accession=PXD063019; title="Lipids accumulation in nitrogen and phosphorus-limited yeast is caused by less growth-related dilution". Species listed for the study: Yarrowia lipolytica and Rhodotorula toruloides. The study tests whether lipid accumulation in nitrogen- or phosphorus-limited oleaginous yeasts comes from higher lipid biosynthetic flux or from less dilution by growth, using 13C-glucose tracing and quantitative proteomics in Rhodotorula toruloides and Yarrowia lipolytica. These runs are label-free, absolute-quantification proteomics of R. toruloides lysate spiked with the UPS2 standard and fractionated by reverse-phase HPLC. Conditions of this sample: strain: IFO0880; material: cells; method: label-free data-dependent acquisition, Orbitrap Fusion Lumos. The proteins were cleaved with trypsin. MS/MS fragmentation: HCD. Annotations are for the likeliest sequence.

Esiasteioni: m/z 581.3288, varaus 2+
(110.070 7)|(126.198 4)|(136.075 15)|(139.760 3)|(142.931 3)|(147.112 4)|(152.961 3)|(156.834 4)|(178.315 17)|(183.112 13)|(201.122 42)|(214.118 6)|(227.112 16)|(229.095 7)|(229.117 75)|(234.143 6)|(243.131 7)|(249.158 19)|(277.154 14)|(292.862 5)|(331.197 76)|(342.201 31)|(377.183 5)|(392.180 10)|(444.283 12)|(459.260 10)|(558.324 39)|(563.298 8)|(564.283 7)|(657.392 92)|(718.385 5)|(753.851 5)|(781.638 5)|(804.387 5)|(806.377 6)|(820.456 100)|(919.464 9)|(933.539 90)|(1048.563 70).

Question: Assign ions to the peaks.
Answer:
y1 +K 147.112
y2 +S 234.143
y3 +P 331.197
y4 +L 444.283
y5 +N 558.324
y6 +V 657.392
y7 +Y 820.456
y8 +L 933.539
y9 +D 1048.563
b2 +ID 229.117
b3 +L 342.201
b6 +YVN 718.385
a2 201.122
internal VN 214.118
internal LY-CO 249.158
internal LY 277.154
internal YVN 377.183
internal DLY 392.180
immonium Y 136.075

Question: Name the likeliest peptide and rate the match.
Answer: IDLYVNLPSK
Confidence: 99%

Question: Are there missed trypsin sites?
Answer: Zero missed sites.

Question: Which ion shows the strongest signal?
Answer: m/z 820.456 corresponds to y7, i.e. the last 7 residues (YVNLPSK), charge 1+.

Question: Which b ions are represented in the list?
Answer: b2, b3 and b6.